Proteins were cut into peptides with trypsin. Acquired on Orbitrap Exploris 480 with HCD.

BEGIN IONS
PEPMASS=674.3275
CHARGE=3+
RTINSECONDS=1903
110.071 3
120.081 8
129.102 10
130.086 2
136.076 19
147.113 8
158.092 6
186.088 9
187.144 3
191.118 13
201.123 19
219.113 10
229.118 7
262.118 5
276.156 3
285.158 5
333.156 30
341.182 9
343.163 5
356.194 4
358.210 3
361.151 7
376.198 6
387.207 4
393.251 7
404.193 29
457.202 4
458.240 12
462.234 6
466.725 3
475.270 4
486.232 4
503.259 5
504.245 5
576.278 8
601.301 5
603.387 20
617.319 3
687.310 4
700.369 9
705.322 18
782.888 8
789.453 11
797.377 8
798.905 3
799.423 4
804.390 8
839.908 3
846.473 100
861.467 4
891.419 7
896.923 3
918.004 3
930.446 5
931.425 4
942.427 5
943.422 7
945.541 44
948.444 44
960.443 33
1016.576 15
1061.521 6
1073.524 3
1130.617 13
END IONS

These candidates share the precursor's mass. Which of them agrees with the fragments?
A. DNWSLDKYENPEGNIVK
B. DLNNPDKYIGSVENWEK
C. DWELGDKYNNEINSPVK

B, sequence DLNNPDKYIGSVENWEK.

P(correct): 99%
Peak identities: 129.102 (y1-18); 130.086 (y1-17); 136.076 (Y immonium); 147.113 (y1); 201.123 (a2); 229.118 (b2); 276.156 (y2); 341.182 (internal PDK); 343.163 (b3); 457.202 (b4); 462.234 (y3); 504.245 (internal PDKY); 576.278 (y4); 687.310 (y5-18); 705.322 (y5); 782.888 (y13^2); 797.377 (b7); 804.390 (y6); 839.908 (y14^2); 891.419 (y7); 896.923 (y15^2); 931.425 (y8-17); 942.427 (b8-18); 943.422 (b8-17); 948.444 (y8); 960.443 (b8); 1061.521 (y9); 1073.524 (b9)
Likely interfering peptide: AFNAVGGEPIFVK (2+), giving 219.113 (b2); 333.156 (b3); 393.251 (y3); 404.193 (b4); 503.259 (b5); 603.387 (y5); 789.453 (y7); 846.473 (y8); 945.541 (y9); 1016.576 (y10); 1130.617 (y11)